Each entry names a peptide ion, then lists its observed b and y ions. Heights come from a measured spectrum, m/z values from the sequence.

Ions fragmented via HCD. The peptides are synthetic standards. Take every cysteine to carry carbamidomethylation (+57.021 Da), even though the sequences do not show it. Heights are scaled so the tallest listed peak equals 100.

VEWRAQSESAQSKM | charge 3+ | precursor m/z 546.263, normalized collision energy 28
150.06 | 7 [y1];
229.12 | 26 [b2];
278.15 | 4 [y2];
365.19 | 7 [y3];
385.70 | 4 [b6^2+];
429.22 | 1 [b7^2+];
493.24 | 3 [y4];
493.74 | 2 [b8^2+];
564.28 | 4 [y5];
611.80 | 6 [y11^2+];
651.31 | 12 [y6];
680.32 | 2 [b12^2+];
704.84 | 100 [y12^2+];
769.36 | 43 [y13^2+];
780.36 | 3 [y7];
867.39 | 6 [y8];
986.47 | 3 [b8]

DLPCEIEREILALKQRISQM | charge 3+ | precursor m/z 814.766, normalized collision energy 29
150.06 | 14 [y1];
229.12 | 32 [b2];
278.12 | 12 [y2];
326.17 | 2 [b3];
365.15 | 12 [y3];
445.75 | 19 [y7^2+];
478.23 | 4 [y4];
502.29 | 23 [y8^2+];
507.24 | 3 [b8^2+];
537.81 | 24 [y9^2+];
571.76 | 38 [b9^2+];
594.35 | 16 [y10^2+];
628.30 | 27 [b10^2+];
634.33 | 17 [y5];
650.89 | 9 [y11^2+];
684.85 | 36 [b11^2+];
720.36 | 39 [b12^2+];
762.39 | 64 [y6];
776.91 | 7 [b13^2+];
793.46 | 14 [y13^2+];
857.37 | 2 [b7];
857.99 | 7 [y14^2+];
890.49 | 49 [y7];
904.98 | 8 [b15^2+];
979.05 | 10 [y16^2+];
983.03 | 10 [b16^2+];
1003.57 | 23 [y8];
1039.57 | 16 [b17^2+];
1059.06 | 19 [y17^2+];
1074.61 | 28 [y9];
1083.09 | 9 [b18^2+];
1107.59 | 100 [y18^2+];
1142.51 | 14 [b9];
1147.12 | 8 [b19^2+];
1187.69 | 12 [y10];
1255.60 | 8 [b10]

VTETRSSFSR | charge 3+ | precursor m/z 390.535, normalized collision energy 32
175.12 | 8 [y1];
201.12 | 3 [b2];
205.11 | 1 [y3^2+];
262.15 | 2 [y2];
370.20 | 1 [y6^2+];
381.19 | 1 [b7^2+];
409.22 | 3 [y3];
420.72 | 45 [y7^2+];
485.24 | 35 [y8^2+];
496.25 | 4 [y4];
498.24 | 1 [b9^2+];
535.76 | 100 [y9^2+];
583.28 | 10 [y5]